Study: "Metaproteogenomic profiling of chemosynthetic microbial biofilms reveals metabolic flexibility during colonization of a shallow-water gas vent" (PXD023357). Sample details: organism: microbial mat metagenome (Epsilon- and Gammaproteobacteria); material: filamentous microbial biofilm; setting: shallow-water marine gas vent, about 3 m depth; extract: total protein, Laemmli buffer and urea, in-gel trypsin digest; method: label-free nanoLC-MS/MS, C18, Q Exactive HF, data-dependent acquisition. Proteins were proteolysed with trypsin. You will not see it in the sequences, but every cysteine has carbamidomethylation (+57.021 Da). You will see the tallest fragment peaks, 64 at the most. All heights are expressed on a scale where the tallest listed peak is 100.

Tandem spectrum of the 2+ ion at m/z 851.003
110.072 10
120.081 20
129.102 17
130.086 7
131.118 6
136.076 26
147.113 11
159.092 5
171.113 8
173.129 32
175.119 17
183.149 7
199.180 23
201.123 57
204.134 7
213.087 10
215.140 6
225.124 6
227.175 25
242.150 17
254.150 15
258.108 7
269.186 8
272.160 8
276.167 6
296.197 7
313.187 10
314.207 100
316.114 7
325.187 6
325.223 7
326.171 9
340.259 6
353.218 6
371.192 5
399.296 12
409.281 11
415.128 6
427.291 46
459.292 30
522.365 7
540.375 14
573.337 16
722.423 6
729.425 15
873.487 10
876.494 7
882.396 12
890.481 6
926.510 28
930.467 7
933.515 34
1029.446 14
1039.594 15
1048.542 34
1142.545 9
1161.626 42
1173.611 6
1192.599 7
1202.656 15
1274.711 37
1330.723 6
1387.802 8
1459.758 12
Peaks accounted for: 147.113 = y1 +K, 459.292 = y4 +PSK, 573.337 = y5 +N, 729.425 = y7 +GV, 876.494 = y8 +F, 933.515 = y9 +G, 1048.542 = y10 +D, 1161.626 = y11 +L, 1274.711 = y12 +I, 1387.802 = y13 +L, 215.140 = b2 +TL, 314.207 = b3 +V, 427.291 = b4 +L, 540.375 = b5 +I, 129.102 = y1-H2O, 130.086 = y1-NH3, 296.197 = b3-H2O, 409.281 = b4-H2O, 522.365 = b5-H2O, 399.296 = a4, 199.180 = int LI-CO, 227.175 = int LI, 313.187 = int PSK, 340.259 = int LIL, 120.081 = Imm-F
Top hit: TLVLILDGFGVNPSKK (50%); else TLLVILDGFGVNPSKK (25%); else something else (25%)
Measured neutral mass: 1699.991 Da